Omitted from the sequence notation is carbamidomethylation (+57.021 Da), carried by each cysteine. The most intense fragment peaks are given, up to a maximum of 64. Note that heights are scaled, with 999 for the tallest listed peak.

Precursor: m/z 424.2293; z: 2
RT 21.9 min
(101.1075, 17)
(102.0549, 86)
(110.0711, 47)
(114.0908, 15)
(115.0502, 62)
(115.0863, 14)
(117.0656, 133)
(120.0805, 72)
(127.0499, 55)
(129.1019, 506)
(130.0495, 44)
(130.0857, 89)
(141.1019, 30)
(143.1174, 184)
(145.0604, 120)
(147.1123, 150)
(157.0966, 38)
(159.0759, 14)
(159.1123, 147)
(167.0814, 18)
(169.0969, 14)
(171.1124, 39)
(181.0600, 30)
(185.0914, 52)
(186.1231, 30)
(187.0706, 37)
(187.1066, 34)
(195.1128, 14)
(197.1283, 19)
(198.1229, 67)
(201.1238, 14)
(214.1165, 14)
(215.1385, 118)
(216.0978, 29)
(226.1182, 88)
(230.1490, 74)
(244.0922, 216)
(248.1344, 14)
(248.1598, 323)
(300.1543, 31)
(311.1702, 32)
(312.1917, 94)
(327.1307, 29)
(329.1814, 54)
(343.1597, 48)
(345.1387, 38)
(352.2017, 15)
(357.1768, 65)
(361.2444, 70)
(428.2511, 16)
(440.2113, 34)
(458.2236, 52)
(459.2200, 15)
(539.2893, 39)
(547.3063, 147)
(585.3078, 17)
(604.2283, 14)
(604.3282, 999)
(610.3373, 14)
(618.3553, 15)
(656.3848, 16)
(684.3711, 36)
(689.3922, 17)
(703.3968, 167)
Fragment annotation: 147.11 = y(1); 248.16 = y(2); 361.24 = y(3); 547.31 = y(5); 604.33 = y(6); 703.40 = y(7); 352.20 = y(7)^2+; 145.06 = b(2); 129.10 = y(1)-18; 130.09 = y(1)-17; 230.15 = y(2)-18; 127.05 = b(2)-18; 226.12 = b(3)-18; 117.07 = a(2); 115.05 = internal-GG; 157.10 = internal-VG; 159.08 = internal-GE-28; 159.11 = internal-SV-28; 169.10 = internal-SV-18; 187.07 = internal-GE; 187.11 = internal-SV; 197.13 = internal-IT-18; 214.12 = internal-VGG; 215.14 = internal-IT; 244.09 = internal-GGE; 300.15 = internal-GEI; 343.16 = internal-VGGE; 357.18 = internal-GGEI; 101.11 = immonium K; 102.05 = immonium E
Match: GSVGGEITK (0.99)
Mods: none
Molecular formula: C35H62N10O14
Monoisotopic mass: 846.4447 Da
Mass error: -0.8 ppm
Peptide ends: one end was not made by the enzyme
Order not shown by the fragments: G1-S2, G5-E6

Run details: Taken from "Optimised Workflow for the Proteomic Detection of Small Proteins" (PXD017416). The biological source of the sample is Bacillus subtilis subsp. subtilis str. 168. It compares small protein enrichment on small-pore solid phase material, alternative proteases to trypsin (Lys-C, Arg-C, chymotrypsin) and a proteogenomic search database, and applies the protocol to cells grown under 14 conditions. Sample conditions: strain: 168 trp+; material: cells (intracellular proteins); extract: Lys-C digest; method: Q Exactive, HCD. Protein cleavage by trypsin. Precursor fragmentation: HCD.